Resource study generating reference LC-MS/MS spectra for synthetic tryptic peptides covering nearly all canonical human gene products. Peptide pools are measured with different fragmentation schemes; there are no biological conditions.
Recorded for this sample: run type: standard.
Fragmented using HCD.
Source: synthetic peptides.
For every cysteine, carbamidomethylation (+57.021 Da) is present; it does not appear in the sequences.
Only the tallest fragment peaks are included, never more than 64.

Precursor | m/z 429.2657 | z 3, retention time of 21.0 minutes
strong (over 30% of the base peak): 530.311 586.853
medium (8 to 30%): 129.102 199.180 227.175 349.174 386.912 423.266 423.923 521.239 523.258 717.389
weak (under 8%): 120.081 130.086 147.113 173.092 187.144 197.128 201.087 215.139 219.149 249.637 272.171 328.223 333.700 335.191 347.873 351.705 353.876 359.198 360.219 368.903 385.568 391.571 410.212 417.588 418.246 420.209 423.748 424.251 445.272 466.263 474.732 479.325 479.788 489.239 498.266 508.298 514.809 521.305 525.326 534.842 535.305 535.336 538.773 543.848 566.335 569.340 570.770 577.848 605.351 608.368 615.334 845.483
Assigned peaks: 129.102 is y1-H2O, 130.086 is y1-NH3, 147.113 is y1, 187.144 is internal LT-CO, 197.128 is internal LT-H2O, 199.180 is a2, 215.139 is internal LT, 227.175 is b2, 328.223 is b3, 335.191 is y3, 353.876 is y9³⁺, 359.198 is y6²⁺, 391.571 is y10³⁺, 423.266 is prec-H2O³⁺, 479.788 is y8²⁺, 521.305 is y9-H2O²⁺, 530.311 is y9²⁺, 577.848 is y10-H2O²⁺, 586.853 is y10²⁺, 717.389 is y6, 845.483 is y7
Candidate peptides:
1) LLTLKPRETSK (99%)
Mods: none
Formula: C57H104N16O17
Precursor error: -1.0 ppm
Share of listed intensity explained: 56%
Bond coverage: 7 of 10
Neutral mass: 1284.775 Da